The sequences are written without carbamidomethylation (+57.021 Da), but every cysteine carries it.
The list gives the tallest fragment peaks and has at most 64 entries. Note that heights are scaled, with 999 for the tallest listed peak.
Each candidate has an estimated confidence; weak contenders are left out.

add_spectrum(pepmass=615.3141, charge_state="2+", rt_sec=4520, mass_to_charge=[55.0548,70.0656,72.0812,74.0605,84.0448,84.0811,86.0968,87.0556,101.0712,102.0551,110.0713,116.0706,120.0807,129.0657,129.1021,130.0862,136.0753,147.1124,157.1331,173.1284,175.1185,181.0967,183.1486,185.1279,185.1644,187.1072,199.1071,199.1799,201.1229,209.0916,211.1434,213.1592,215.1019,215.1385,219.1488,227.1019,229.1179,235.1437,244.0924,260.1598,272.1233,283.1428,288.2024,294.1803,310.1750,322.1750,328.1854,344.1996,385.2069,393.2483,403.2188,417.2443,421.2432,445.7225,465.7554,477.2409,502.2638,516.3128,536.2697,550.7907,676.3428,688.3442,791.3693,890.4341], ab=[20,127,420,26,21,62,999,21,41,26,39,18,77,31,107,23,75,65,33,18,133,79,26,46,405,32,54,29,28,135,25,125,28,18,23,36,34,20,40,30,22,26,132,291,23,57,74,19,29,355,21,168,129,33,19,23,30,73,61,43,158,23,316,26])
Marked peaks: {"175.1185": "y1", "288.2024": "y2", "417.2443": "y3", "516.3128": "y4", "676.3428": "y5", "791.3693": "y6", "890.4341": "y7", "445.7225": "y7 2+", "502.2638": "y8 2+", "550.7907": "y9 2+", "227.1019": "b2", "209.0916": "b2-H2O", "322.1750": "b3-H2O", "421.2432": "b4-H2O", "536.2697": "b5-H2O", "102.0551": "a1", "199.1071": "a2", "183.1486": "int PL-CO", "185.1644": "int LV-CO", "187.1072": "int VD-CO", "201.1229": "int VE-CO", "211.1434": "int PL", "213.1592": "int LV", "215.1019": "int VD", "229.1179": "int VE", "328.1854": "int LVD", "70.0656": "imm(P)", "72.0812": "imm(V)", "84.0448": "imm(E-H2O)", "86.0968": "imm(L/I)"}
Interpretation: EPLVDCVELR
Reliability: 99%
Alternative assignments: none
Modifications: only the fixed ones
Chemical formula: C52H88N14O18S
Theoretical neutral mass: 1228.6122 Da
Error: +1.2 ppm
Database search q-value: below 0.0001
Taxon: Cryptococcus neoformans
Order not fixed by the main ion series: none

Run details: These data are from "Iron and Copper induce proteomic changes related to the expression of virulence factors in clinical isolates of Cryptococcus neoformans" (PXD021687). The analysed material came from Cryptococcus neoformans VNI. Experimental condition: strain: clinical isolate 2807 (VNI); material: cytoplasmic protein extract of yeast cells; medium: minimal medium. Enzyme: trypsin. The instrument in this experiment was Q Exactive HF.